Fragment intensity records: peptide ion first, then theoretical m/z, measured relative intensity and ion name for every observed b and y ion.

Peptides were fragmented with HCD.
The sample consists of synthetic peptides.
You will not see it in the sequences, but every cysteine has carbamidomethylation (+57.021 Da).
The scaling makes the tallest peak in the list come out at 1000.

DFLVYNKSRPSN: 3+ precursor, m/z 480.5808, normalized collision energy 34
133.061  191 y1
220.093  34 y2
263.103  590 b2
317.146  172 y3
344.690  95 y6^2
376.187  86 b3
401.712  365 y7^2
473.247  97 y4
483.244  1000 y8^2
484.248  72 b8^2
532.778  717 y9^2
560.279  522 y5
562.298  45 b9^2
589.320  666 y10^2
654.341  9 b11^2
662.854  38 y11^2
688.374  241 y6
802.417  314 y7
965.480  271 y8
967.488  23 b8
1064.548  12 y9

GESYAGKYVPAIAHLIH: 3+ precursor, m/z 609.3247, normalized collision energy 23
156.077  198 y1
187.071  135 b2
260.156  47 y4^2
269.161  44 y2
274.103  64 b3
295.674  72 y5^2
352.216  96 y6^2
382.245  35 y3
387.735  18 y7^2
428.695  38 b8^2
436.261  1000 y8^2
437.167  15 b4
478.230  88 b9^2
485.795  30 y9^2
508.204  32 b5
519.304  181 y4
526.756  74 b10^2
562.275  66 b11^2
567.327  16 y10^2
590.341  260 y5
618.817  78 b12^2
631.374  21 y11^2
654.335  32 b13^2
659.885  162 y12^2
693.320  46 b7
695.404  181 y13^2
703.425  116 y6
722.865  42 b14^2
774.462  81 y7
776.935  111 y14^2
779.407  88 b15^2
820.451  245 y15^2
835.949  177 b16^2
856.384  209 b8
871.515  413 y8
955.452  390 b9
1123.542  106 b11
1236.626  14 b12
1307.663  10 b13

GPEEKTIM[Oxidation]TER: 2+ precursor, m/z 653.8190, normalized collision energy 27
155.081  227 b2
175.119  276 y1
284.124  336 b3
304.162  62 y2
405.209  60 y3
413.167  540 b4
447.739  62 y7^2
512.261  422 y8^2
541.262  247 b5
552.245  214 y4
576.782  158 y9^2
625.308  232 y10^2
642.309  150 b6
665.329  298 y5
755.393  105 b7
766.376  1000 y6
894.471  458 y7
1023.514  254 y8
1132.519  119 b10
1152.557  197 y9

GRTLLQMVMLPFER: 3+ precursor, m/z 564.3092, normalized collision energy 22
175.119  26 y1
271.176  21 b5^2
274.645  182 y4^2
331.187  69 y5^2
335.206  108 b6^2
396.707  42 y6^2
400.726  296 b7^2
428.262  34 b4
446.241  41 y7^2
450.260  417 b8^2
515.780  269 b9^2
541.346  71 b5
548.283  1000 y4
572.323  120 b10^2
661.367  338 y5
669.404  259 b6
792.407  841 y6
800.445  382 b7
891.476  190 y7
899.513  241 b8
1022.516  91 y8
1030.554  188 b9
1143.638  65 b10

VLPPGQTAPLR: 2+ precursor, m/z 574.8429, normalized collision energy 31
175.119  17 y1
213.160  26 b2
310.213  2 b3
343.203  2 y6^2
385.256  9 y3
420.240  116 y8^2
456.293  7 y4
468.767  1000 y9^2
525.309  4 y10^2
557.341  17 y5
685.399  6 y6
742.421  27 y7
839.473  97 y8
936.526  95 y9

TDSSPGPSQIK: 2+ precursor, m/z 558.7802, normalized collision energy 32
147.113  46 y1
217.082  456 b2
260.197  23 y2
286.674  7 y5^2
304.114  101 b3
315.184  5 y6^2
363.711  373 y7^2
388.255  15 y3
391.146  29 b4
407.227  38 y8^2
475.287  13 y4
488.199  2 b5
572.340  115 y5
629.362  170 y6
642.273  2 b7
726.414  1000 y7
813.446  116 y8
857.364  2 b9
900.479  228 y9
970.448  4 b10
1015.505  27 y10

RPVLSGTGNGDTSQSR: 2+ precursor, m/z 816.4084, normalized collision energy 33
175.119  195 y1
262.151  34 y2
353.230  35 b3
466.314  34 b4
477.242  63 y4
527.767  33 b11^2
553.346  34 b5
578.289  1000 y5
578.291  1000 b12^2
685.837  42 b14^2
729.353  39 b15^2
738.358  54 y15^2
882.479  63 b9
921.402  34 y9
1054.528  790 b11
1079.471  56 y11
1155.575  43 b12
1166.503  103 y12
1242.607  33 b13
1279.587  90 y13
1370.666  41 b14
1378.656  45 y14
1457.698  53 b15
1475.708  284 y15

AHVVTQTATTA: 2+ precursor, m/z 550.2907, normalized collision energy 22
191.103  1000 y2
209.103  110 b2
292.150  393 y3
308.172  239 b3
404.719  271 b8^2
407.240  252 b4
455.243  531 b9^2
636.346  133 b6
737.394  162 b7
808.431  596 b8
891.478  304 y9
909.479  681 b9

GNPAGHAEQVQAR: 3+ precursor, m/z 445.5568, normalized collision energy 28
172.072  178 b2
175.119  27 y1
246.156  31 y2
374.215  126 y3
401.214  12 y7^2
469.744  58 y8^2
473.283  87 y4
498.254  141 y9^2
533.773  175 y10^2
582.299  1000 y11^2
601.342  80 y5
730.384  59 y6
801.421  87 y7
995.502  21 y9

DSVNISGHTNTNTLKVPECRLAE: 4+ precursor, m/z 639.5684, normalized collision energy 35
148.060  232 y1
203.066  164 b2
219.098  20 y2
302.135  36 b3
416.178  59 b4
437.708  150 y7^2
487.242  30 y8^2
488.283  28 y4
628.320  39 y16^3
648.313  161 y5
676.337  84 y18^3
752.046  55 y20^3
777.356  54 y6
822.922  42 y14^2
873.446  57 y15^2
874.409  1000 y7
973.477  196 y8
1014.002  61 y18^2
1101.572  116 y9

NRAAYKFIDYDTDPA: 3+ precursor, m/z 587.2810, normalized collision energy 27
187.108  797 y2
271.151  13 b2
302.135  29 y3
342.188  7 b3
352.696  3 b6^2
413.226  28 b4
426.230  18 b7^2
482.772  34 b8^2
540.285  79 b9^2
576.289  59 b5
621.817  45 b10^2
679.330  114 b11^2
704.384  53 b6
729.854  32 b12^2
787.368  1000 b13^2
851.452  24 b7
964.536  37 b8
1079.563  23 b9
1242.627  2 b10
1357.654  2 b11

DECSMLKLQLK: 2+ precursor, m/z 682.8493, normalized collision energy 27
147.113  332 y1
245.077  257 b2
260.197  330 y2
388.255  159 y3
405.107  240 b3
480.799  43 y8^2
492.139  119 b4
501.340  319 y4
553.254  55 b9^2
560.815  1000 y9^2
609.797  14 b10^2
623.180  117 b5
625.336  435 y10^2
629.434  317 y5
736.264  153 b6
742.519  395 y6
864.359  53 b7
873.559  280 y7
960.591  545 y8
977.443  200 b8
1105.502  239 b9
1120.622  237 y9
1218.586  143 b10

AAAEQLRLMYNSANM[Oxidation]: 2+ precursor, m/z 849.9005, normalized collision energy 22
143.081  24 b2
166.053  264 y1
214.119  36 b3
280.096  1000 y2
343.161  62 b4
351.133  246 y3
438.165  368 y4
471.220  60 b5
492.768  7 b9^2
552.208  336 y5
574.300  19 b10^2
584.304  79 b6
631.322  57 b11^2
674.838  110 b12^2
678.824  20 y11^2
710.356  59 b13^2
715.272  456 y6
740.405  197 b7
743.345  38 y12^2
767.378  174 b14^2
778.863  37 y13^2
814.382  7 y14^2
846.312  113 y7
853.489  225 b8
959.396  69 y8
984.530  707 b9
1115.497  109 y9
1147.593  433 b10
1228.581  53 y10
1261.636  320 b11
1348.668  174 b12
1356.640  33 y11
1419.705  468 b13
1485.682  8 y12
1533.748  103 b14